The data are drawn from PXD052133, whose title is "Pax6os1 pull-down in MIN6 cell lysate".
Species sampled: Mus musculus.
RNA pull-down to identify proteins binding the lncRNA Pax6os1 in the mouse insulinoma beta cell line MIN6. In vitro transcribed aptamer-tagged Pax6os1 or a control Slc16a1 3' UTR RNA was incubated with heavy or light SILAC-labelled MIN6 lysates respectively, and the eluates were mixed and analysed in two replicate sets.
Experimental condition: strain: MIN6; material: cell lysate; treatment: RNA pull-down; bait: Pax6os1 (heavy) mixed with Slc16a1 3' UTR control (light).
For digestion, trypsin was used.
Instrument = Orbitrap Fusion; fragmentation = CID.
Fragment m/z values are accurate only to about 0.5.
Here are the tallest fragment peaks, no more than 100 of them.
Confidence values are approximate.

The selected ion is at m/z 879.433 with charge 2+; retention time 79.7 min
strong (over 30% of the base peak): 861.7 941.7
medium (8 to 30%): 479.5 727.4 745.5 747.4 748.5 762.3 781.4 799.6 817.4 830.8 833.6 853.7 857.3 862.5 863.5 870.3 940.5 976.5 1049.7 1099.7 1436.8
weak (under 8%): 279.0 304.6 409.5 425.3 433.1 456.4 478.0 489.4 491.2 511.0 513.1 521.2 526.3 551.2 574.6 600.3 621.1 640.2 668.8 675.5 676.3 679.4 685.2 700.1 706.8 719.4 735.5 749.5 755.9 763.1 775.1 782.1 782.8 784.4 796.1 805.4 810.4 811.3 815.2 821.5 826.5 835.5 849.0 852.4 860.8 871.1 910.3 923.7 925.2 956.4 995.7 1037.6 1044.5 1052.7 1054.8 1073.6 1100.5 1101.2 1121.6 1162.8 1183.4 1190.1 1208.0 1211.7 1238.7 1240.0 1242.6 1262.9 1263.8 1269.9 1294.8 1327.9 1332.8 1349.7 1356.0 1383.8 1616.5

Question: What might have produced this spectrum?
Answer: SAYSSYSAPVSSSLSVR[Label:13C(6)15N(4)] - 99%

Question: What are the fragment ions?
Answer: 745.5 (y7) | 941.7 (y9 +PV) | 1099.7 (y11 +SA) | 1349.7 (y13 +SY) | 1436.8 (y14 +S) | 817.4 (b8) | 727.4 (y7-H2O) | 826.5 (y8-H2O) | 923.7 (y9-H2O) | 1332.8 (y13-NH3) | 870.3 (precursor-H2O++)

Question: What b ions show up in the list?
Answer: b8.

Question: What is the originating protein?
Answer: Neurofilament light polypeptide (Nefl, P08551), residues 38 to 54.

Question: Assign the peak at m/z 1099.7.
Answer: m/z 1099.7 is identified as y11, representing the last 11 residues (SAPVSSSLSVR), charge 1+.